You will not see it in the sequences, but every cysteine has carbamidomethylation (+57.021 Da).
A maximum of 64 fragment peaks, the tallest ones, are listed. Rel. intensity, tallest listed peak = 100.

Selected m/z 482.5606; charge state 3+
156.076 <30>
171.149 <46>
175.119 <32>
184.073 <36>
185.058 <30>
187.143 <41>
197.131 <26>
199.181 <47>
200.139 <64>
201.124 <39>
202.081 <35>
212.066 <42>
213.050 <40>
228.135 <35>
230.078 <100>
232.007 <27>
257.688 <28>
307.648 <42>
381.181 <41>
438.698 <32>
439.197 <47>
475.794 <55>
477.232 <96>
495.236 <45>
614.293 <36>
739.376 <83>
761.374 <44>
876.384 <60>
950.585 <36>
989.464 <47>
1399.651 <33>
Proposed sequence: NDNILDFHSNEK
Reliability: near certain, 99%
Modified residues: none
Monoisotopic mass: 1444.6583 Da
Explained intensity: 55%
Matched peaks:
156.076 <30> = ?
171.149 <46> = ?
175.119 <32> = ?
184.073 <36> = ?
185.058 <30> = ?
187.143 <41> = ?
197.131 <26> = ?
199.181 <47> = ?
200.139 <64> = NI-CO internal
201.124 <39> = ?
202.081 <35> = a2
212.066 <42> = b2-H2O
213.050 <40> = b2-NH3
228.135 <35> = NI internal
230.078 <100> = b2
232.007 <27> = ?
257.688 <28> = ?
307.648 <42> = y5++
381.181 <41> = y6++
438.698 <32> = y7++
439.197 <47> = b4-H2O
475.794 <55> = ?
477.232 <96> = y4
495.236 <45> = y8++
614.293 <36> = y5
739.376 <83> = ?
761.374 <44> = ?
876.384 <60> = y7
950.585 <36> = ?
989.464 <47> = y8
1399.651 <33> = ?

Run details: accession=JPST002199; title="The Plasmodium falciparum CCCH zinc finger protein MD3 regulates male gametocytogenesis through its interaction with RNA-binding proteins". The sample: organism: Plasmodium falciparum. The proteins had been digested by trypsin. Ions fragmented via HCD.